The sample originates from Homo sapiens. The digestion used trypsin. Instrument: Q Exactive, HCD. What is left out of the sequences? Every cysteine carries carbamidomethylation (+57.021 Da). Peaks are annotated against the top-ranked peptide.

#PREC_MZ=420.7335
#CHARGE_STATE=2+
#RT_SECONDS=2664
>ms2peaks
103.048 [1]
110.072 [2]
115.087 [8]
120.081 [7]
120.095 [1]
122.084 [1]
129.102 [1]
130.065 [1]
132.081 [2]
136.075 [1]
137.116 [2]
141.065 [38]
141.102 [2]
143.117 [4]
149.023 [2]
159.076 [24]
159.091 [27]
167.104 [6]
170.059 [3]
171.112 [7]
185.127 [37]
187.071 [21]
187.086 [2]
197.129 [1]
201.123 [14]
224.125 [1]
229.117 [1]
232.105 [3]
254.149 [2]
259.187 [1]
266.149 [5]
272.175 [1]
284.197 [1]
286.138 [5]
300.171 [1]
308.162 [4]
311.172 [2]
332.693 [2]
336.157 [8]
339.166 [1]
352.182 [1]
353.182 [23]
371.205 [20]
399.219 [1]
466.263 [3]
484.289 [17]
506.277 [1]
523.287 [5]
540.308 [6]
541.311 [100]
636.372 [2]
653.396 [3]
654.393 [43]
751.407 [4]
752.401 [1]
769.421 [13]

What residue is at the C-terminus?
Residue: arginine (R).

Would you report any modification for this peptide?
Yes, the peptide has a heavy SILAC label on R7.

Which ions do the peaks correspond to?
LG-CO internal = 143.117; a2 = 159.076; imm. W = 159.091; LG internal = 171.112; y1 = 185.127; b2 = 187.071; DL-CO internal = 201.123; DL internal = 229.117; LW-CO internal = 272.175; LGL internal = 284.197; DLG internal = 286.138; LW internal = 300.171; b4-H2O = 339.166; y2 = 371.205; y3 = 484.289; y4 = 541.311; y5 = 654.393; y6-H2O = 751.407; y6-NH3 = 752.401; y6 = 769.421

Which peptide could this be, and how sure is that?
ADLGLWR[+10.0083]
Chance of being right: 99%

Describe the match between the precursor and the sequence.
The calculated m/z equals 420.7337; accordingly, the error equals -0.5 ppm.

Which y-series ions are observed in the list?
y1, y2, y3, y4, y5 and y6.

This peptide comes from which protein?
E3 ubiquitin-protein ligase TRIP12 (TRIP12, Q14669), residues 1645 to 1651.

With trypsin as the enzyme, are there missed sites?
No, none.